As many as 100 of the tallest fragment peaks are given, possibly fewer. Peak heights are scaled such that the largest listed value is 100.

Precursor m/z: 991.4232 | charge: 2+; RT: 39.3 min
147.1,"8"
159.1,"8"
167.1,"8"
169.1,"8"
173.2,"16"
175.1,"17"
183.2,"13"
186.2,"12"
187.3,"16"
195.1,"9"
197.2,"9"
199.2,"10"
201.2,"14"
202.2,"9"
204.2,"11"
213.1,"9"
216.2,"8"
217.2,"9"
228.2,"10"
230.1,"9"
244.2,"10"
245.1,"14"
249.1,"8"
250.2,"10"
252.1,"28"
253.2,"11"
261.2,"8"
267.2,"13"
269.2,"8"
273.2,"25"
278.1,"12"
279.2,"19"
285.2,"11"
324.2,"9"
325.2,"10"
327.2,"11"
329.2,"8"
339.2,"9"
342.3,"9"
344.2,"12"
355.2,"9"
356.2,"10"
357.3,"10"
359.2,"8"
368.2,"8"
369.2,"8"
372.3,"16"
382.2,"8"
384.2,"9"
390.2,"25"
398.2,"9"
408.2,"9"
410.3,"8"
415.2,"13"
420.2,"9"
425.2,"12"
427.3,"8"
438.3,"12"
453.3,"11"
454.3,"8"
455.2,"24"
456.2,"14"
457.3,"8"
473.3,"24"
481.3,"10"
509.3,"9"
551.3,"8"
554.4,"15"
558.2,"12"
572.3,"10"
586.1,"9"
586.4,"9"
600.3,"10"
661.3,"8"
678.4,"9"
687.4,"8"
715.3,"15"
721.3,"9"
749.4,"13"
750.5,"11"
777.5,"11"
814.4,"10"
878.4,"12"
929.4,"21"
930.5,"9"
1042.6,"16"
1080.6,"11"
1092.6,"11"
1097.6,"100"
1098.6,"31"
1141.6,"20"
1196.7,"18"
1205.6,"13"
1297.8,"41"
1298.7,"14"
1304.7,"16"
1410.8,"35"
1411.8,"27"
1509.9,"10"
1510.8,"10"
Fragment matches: y3 = 427.3; y5 = 678.4; y6 = 777.5; b2 = 279.2; b3 = 408.2; b6 = 749.4; b7 = 878.4; b9 = 1092.6; b10 = 1205.6; b11 = 1304.7; y5-NH3 = 661.3; b2-H2O = 261.2; b3-H2O = 390.2; a6 or b12++ = 721.3
Putative IDs:
#1 YDEFGHEVDLVHNYMN | 90%
Error: +0.3 ppm
Matched intensity: 13%
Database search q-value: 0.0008
Organism: Apis mellifera
Measured neutral mass: 1980.832 Da

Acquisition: The material is from Apis mellifera. The sample: material: hemocytes; extract: cell-surface tryptic shaving peptides. The proteins underwent trypsin digestion. MS instrument: Orbitrap Exploris 240 | fragmentation: HCD. Expect fragment mass errors of up to 0.5 m/z.